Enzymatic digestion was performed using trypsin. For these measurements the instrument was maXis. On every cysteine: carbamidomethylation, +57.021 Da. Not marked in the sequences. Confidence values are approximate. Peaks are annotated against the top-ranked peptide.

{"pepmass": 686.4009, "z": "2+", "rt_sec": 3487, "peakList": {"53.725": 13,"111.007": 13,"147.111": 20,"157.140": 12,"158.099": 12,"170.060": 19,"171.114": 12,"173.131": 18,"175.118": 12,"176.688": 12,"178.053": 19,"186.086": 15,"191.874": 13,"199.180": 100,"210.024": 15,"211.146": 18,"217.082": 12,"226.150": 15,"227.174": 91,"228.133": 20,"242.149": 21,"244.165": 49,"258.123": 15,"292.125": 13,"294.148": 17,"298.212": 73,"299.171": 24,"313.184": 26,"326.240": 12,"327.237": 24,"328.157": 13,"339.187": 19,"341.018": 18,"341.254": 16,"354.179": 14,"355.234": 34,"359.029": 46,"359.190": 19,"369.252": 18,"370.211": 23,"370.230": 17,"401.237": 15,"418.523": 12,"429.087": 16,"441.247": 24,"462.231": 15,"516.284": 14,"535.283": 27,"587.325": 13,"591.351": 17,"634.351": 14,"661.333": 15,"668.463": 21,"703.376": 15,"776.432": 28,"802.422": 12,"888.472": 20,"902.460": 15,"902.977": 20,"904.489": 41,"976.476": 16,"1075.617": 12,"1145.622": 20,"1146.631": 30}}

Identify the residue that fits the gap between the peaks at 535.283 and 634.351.
The distance between the peaks is 99.068, which fits the residue mass of valine (V), 99.068.

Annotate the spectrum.
147.111 = y1, 244.165 = y2, 535.283 = y5, 634.351 = y6, 776.432 = y8, 904.489 = y9, 1145.622 = y12, 227.174 = b2, 298.212 = b3, 369.252 = b4, 199.180 = a2, 341.254 = a4, 242.149 = internal AAV, 299.171 = internal AVQ, 355.234 = internal LAAV

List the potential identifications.
LLAAVQAAVYGAPK [confident]

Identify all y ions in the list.
y1, y2, y5, y6, y8, y9 and y12.

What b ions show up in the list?
b2, b3 and b4.

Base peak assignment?
Assignment for m/z 199.180: a2, i.e. the first 2 residues (LL), charge 1+, minus CO.